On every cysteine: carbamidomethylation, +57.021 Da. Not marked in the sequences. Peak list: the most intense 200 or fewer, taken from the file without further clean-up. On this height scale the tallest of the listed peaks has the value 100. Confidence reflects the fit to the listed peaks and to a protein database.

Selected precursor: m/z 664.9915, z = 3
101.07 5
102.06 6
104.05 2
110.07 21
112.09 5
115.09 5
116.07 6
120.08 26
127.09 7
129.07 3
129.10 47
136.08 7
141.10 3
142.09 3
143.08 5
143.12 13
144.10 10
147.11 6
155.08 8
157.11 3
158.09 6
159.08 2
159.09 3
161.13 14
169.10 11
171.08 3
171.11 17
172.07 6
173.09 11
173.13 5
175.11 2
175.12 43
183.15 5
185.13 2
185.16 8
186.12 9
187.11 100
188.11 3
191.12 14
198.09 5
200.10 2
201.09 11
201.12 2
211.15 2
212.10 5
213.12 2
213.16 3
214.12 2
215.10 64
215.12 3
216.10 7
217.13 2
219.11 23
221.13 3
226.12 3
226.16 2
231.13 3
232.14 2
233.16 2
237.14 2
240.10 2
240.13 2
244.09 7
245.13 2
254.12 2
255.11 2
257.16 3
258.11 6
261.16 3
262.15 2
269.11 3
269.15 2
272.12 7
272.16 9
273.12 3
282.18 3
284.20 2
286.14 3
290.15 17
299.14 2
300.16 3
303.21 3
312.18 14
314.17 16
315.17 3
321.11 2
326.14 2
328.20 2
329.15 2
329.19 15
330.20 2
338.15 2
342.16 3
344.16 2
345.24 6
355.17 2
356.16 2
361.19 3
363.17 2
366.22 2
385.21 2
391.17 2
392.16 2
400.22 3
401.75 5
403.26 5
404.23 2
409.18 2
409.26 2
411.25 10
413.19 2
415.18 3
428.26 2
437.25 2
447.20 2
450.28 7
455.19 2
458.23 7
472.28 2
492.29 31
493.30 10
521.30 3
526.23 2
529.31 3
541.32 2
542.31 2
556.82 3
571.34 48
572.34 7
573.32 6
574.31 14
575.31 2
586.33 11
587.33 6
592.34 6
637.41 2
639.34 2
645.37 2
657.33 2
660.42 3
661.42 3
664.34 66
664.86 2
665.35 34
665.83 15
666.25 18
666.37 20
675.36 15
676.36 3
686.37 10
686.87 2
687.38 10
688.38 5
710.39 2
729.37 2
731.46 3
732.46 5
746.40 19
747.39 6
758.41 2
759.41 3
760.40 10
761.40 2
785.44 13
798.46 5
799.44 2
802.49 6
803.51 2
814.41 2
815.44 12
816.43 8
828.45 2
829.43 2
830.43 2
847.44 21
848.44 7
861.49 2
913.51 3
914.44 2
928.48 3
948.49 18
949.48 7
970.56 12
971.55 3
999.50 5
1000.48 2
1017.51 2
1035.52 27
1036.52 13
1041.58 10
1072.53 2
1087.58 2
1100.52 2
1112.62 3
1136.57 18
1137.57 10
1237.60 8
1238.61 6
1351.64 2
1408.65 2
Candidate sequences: {"DVVAEAGNTTSTTATYVHR": "99%"}
PTMs: none; Elemental formula: C83H133N25O32; Share of listed intensity explained: 34%; Cleavages seen: 14 of 18; Taxon: Neurospora crassa; Observed mass: 1991.953 Da
Marked peaks: imm. E (102.06); imm. H (110.07); imm. R-NH3 (112.09); imm. Y (136.08); y1-H2O (157.11); y1-NH3 (158.09); y1 (175.12); a2 (187.11); a2 iso1 (188.11); b2 (215.10); internal EAG-H2O (240.10); internal AEA-H2O (254.12); internal GNT-H2O (255.11); internal EAG (258.11); internal AEA (272.12); internal GNT (273.12); internal VAE (300.16); y2 (312.18); b3 (314.17); internal AGNT (344.16); b4 (385.21); y3 (411.25); y4 (574.31); y4 iso1 (575.31); y5 (675.36); y5 iso1 (676.36); y6-NH3 (729.37); y6 (746.40); y7-H2O (829.43); y7-H2O iso1 (830.43); y7 (847.44); y7 iso1 (848.44); y8 (948.49); y9-H2O (1017.51); y9 (1035.52); y9 iso1 (1036.52); y10 (1136.57); y10 iso1 (1137.57); y11 (1237.60); y11 iso1 (1238.61)

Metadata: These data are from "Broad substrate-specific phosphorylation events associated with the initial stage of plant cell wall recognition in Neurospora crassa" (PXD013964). The sample derives from Neurospora crassa. Sample details: strain: FGSC 2489; genotype: wild type; medium: Vogel's salts, pre-grown on 2% sucrose; treatment: D-galacturonic acid + L-rhamnose; dose: 1 mM each; time: 2 minute. The proteins underwent trypsin digestion. Instrument used: Q Exactive.